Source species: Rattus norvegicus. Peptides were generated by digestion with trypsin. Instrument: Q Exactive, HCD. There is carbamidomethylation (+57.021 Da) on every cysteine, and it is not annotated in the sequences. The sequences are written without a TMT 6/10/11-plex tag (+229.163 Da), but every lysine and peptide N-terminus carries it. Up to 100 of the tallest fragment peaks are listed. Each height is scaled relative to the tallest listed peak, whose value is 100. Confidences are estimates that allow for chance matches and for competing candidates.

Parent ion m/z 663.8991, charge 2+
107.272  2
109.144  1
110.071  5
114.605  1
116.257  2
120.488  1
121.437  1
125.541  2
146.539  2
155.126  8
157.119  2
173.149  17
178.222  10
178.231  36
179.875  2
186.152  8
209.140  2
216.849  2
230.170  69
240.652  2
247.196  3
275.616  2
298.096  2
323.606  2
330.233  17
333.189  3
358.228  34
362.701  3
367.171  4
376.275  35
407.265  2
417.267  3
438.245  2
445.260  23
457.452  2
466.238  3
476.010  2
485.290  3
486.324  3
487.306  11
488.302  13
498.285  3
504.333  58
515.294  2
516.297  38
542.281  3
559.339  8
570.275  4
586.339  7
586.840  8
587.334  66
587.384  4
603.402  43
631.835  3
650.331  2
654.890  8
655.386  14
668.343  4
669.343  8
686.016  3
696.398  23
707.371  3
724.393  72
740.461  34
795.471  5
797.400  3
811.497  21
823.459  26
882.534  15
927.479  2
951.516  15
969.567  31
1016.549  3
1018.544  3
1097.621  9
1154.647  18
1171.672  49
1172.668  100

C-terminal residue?
Lysine, i.e. K.

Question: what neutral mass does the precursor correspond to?
The neutral mass is 1325.784 Da, from (m/z − 1.00728) × 2.

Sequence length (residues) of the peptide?
8 residues long.

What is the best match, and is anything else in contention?
QSAAHVQK (0.99)

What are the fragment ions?
| m/z | ion |
|---|---|
| 376.275 | y1 |
| 504.333 | y2 |
| 603.402 | y3 |
| 740.461 | y4 |
| 811.497 | y5 |
| 882.534 | y6 |
| 969.567 | y7 |
| 485.290 | y7^2 |
| 358.228 | b1 |
| 445.260 | b2 |
| 516.297 | b3 |
| 587.334 | b4 |
| 724.393 | b5 |
| 362.701 | b5^2 |
| 823.459 | b6 |
| 951.516 | b7 |
| 486.324 | y2-H2O |
| 487.306 | y2-NH3 |
| 498.285 | b3-H2O |
| 707.371 | b5-NH3 |
| 330.233 | a1 |
| 417.267 | a2 |
| 488.302 | a3 |
| 559.339 | a4 |
| 696.398 | a5 |
| 795.471 | a6 |
| 654.890 | precursor-H2O^2 |
| 655.386 | precursor-NH3^2 |
| 367.171 | int. SAAH |
| 110.071 | Imm-H |
| 230.170 | cleaved tag |

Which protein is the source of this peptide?
Protein-lysine N-methyltransferase SMYD4 (Smyd4, D4AEC7), residues 714 to 721.

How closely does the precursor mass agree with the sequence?
Error +1.1 ppm vs. calculated m/z 663.8983.

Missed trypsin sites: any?
No.

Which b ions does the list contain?
b1, b2, b3, b4, b5, b6 and b7.